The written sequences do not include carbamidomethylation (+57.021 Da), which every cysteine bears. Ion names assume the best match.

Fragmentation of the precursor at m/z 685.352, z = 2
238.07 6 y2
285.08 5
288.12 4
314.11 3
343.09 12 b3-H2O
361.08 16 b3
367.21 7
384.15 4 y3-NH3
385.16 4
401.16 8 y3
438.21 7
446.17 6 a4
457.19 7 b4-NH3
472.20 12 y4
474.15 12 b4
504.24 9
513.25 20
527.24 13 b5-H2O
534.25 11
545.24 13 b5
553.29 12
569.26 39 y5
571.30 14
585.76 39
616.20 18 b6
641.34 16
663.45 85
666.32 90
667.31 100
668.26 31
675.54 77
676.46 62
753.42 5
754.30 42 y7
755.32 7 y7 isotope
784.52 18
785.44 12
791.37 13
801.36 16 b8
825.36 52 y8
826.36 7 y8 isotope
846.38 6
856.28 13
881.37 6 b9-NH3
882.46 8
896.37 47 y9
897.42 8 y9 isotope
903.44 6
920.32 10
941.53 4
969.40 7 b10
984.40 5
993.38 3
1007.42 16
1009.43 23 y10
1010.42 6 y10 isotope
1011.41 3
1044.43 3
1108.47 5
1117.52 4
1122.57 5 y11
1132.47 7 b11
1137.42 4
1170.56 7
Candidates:
1. CSILAAANPAYGR[Label:13C(6)] | 99%
Mods: a heavy SILAC label on R13
Molecular formula: C52[13C]6H94N18O18S
Calculated monoisotopic mass: 1368.6915 Da
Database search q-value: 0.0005
Protein: DNA replication licensing factor MCM7 (MCM7, P33993)
Order not fixed by the main ion series: C1-S2, A7-N8, G12-R13

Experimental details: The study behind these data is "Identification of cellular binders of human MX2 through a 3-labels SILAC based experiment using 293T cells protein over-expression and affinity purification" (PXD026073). The sample is from Homo sapiens. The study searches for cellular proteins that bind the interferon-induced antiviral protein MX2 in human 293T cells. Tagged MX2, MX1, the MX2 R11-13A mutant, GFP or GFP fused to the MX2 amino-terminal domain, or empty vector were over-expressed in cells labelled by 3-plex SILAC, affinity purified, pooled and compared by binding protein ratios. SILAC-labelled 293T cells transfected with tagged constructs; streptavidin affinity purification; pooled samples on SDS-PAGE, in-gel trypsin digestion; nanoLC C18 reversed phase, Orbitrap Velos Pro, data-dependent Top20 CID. Recorded for this sample: strain: 293T; material: cell lysate; extract: streptavidin affinity purification. Enzyme used for proteolysis: trypsin. For these measurements the instrument was LTQ Orbitrap Velos. MS2 resolution: low (0.5 m/z tolerance).